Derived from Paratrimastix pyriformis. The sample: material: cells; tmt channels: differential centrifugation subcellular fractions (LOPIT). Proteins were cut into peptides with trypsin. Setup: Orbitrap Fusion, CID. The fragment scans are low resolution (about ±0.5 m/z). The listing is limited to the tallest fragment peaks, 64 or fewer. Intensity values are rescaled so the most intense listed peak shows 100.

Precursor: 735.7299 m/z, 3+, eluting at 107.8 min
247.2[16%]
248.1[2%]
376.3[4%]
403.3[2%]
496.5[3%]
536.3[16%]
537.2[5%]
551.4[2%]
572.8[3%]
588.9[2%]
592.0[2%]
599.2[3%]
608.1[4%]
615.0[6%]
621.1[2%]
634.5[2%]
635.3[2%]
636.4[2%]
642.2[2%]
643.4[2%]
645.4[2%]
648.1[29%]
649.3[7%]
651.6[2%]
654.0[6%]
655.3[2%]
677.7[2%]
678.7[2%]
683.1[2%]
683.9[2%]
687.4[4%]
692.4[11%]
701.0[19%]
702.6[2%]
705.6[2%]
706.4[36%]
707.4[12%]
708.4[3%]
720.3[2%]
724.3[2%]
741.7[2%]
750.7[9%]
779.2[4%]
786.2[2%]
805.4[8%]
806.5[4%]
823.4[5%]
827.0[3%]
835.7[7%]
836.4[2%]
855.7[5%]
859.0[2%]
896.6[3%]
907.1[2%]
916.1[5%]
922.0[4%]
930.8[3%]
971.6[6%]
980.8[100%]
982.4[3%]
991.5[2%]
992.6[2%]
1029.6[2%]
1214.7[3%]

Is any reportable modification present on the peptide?
Yes. Present: a TMT 6/10/11-plex tag on K5, carbamidomethylation on C14 and a TMT 6/10/11-plex tag on K15.

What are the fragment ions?
- y1, 376.3
- y2, 536.3
- y2 isotope, 537.2
- b10++, 701.0
- y4, 706.4
- y4 isotope, 707.4
- b11++, 750.7
- y5, 805.4
- y5 isotope, 806.5
- b13++, 835.7
- y6, 991.5
- b7, 1029.6
- b9, 1214.7

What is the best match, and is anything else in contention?
VDDNK(tmt)DLGQWVGLC(cam)K(tmt)
P(correct): 99%
Close rivals: -